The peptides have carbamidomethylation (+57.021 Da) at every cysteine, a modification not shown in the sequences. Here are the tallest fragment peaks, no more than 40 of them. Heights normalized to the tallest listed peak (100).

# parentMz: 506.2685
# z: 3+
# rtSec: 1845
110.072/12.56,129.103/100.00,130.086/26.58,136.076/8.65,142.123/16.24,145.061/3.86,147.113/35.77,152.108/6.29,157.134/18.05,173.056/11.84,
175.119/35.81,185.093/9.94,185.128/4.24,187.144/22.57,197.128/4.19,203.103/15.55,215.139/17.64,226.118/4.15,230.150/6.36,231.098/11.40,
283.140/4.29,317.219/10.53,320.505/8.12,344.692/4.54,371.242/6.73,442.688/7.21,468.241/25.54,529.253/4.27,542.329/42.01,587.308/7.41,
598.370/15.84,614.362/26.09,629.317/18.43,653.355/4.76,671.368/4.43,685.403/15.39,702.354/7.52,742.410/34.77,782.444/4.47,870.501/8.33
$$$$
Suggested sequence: LTESDTKAEPQGIK (99%)
PTMs: none
Calculated monoisotopic mass: 1515.7781 Da
Precursor mass error: +3.7 ppm
Cleavages seen: 9 of 13
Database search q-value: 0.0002
Protein match: Ras-related protein RABE1e (RABE1E, Q9SF91)
Protein's organism: Arabidopsis thaliana
Order taken from the database: S4-T6, P10-Q11, G12-I13
Annotation: 147.113: y1 | 317.219: y3 | 542.329: y5 | 671.368: y6 | 742.410: y7 | 870.501: y8 | 587.308: y11++ | 702.354: y13++ | 215.139: b2 | 129.103: y1-H2O | 130.086: y1-NH3 | 653.355: y6-H2O | 197.128: b2-H2O | 187.144: a2 | 283.140: PQG internal

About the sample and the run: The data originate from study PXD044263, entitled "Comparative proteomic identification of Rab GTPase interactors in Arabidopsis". The sample comes from Arabidopsis thaliana. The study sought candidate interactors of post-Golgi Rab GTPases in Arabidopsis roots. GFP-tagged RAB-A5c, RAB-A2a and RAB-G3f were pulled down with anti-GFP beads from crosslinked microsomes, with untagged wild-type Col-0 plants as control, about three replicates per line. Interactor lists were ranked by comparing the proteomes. Experimental condition: strain: Col-0; material: roots; treatment: naphthyl acetic acid; dose: 5 µM; time: 3 days after treatment (17 days growth); medium: 0.3x Murashige and Skoog, 1% sucrose, liquid; extract: anti-GFP co-immunoprecipitation of crosslinked microsomes. Proteins were proteolysed with trypsin. Mass spectrometer used: Q Exactive.